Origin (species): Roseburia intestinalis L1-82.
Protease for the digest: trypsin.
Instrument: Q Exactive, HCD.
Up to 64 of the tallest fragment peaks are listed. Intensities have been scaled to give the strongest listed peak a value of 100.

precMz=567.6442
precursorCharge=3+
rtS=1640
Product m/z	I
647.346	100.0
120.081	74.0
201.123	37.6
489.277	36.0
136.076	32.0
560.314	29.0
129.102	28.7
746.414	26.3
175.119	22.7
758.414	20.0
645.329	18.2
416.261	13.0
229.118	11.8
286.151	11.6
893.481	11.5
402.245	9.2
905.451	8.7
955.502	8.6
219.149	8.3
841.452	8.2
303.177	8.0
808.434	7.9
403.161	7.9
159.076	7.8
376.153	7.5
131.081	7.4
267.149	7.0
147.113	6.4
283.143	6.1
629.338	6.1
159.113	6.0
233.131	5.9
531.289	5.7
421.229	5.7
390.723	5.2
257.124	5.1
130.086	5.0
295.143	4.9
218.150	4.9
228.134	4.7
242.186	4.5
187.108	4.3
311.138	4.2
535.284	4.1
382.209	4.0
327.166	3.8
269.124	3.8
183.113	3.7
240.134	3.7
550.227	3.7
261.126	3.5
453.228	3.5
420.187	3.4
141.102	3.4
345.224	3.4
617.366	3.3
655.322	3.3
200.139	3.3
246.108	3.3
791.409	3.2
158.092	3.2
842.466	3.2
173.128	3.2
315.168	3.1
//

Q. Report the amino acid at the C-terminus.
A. Arginine, written R.

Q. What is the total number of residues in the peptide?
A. Number of residues: 14.

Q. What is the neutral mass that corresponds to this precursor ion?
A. A neutral mass of 1699.911 Da follows from (m/z − 1.00728) × 3.

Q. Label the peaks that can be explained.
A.
* 175.119 = y1
* 303.177 = y2
* 402.245 = y3
* 489.277 = y4
* 560.314 = y5
* 647.346 = y6
* 746.414 = y7
* 893.481 = y8
* 242.186 = b2
* 808.434 = b6
* 955.502 = b7
* 158.092 = y1-NH3
* 286.151 = y2-NH3
* 629.338 = y6-H2O
* 315.168 = y6-H2O++
* 791.409 = b6-NH3
* 131.081 = int. SA-CO
* 159.076 = int. SA
* 159.113 = int. VS-CO
* 187.108 = int. VS
* 200.139 = int. VQ-CO
* 228.134 = int. VQ
* 246.108 = int. SAS
* 257.124 = int. QQ
* 267.149 = int. FF-CO
* 283.143 = int. YF-CO
* 295.143 = int. FF
* 311.138 = int. YF
* 420.187 = int. QQY
* 120.081 = immonium F
* 136.076 = immonium Y

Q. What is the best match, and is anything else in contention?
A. LKQQYFFVSASVQR [0.99]

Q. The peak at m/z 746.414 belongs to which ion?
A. The identity of the m/z 746.414 peak is y7: the last 7 residues (VSASVQR), charge 1+.

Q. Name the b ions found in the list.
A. b2, b6 and b7.